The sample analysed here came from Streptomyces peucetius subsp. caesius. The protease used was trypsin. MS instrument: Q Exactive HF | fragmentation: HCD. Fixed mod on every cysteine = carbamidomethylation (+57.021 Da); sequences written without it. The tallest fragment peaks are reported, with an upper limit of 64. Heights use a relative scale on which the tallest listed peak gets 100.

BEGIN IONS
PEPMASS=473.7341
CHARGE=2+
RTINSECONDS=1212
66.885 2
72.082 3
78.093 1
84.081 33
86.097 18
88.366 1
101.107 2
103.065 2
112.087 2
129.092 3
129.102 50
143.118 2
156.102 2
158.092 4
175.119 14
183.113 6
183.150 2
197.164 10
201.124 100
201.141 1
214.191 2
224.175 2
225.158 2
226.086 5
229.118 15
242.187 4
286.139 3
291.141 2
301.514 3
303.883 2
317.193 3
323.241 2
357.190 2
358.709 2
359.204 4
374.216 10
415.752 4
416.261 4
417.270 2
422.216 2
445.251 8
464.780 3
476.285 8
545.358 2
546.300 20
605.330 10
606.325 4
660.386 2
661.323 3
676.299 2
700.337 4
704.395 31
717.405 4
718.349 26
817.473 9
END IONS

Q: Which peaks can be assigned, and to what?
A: 175.119 y1 +R, 317.193 y3 +AA, 374.216 y4 +G, 445.251 y5 +A, 546.300 y6 +T, 661.323 y7 +D, 718.349 y8 +G, 229.118 b2 +DL, 286.139 b3 +G, 158.092 y1-NH3, 357.190 y4-NH3, 700.337 y8-H2O, 201.124 a2, 86.097 Imm-L/I, 112.087 Imm-R-NH3

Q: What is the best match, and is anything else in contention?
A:
  DLGDTAGAAR [very strong, 99%]
Likely also present: KIVETVTR [z=2] - 242.187 b2, 476.285 y4, 605.330 y5, 704.395 y6, 817.473 y7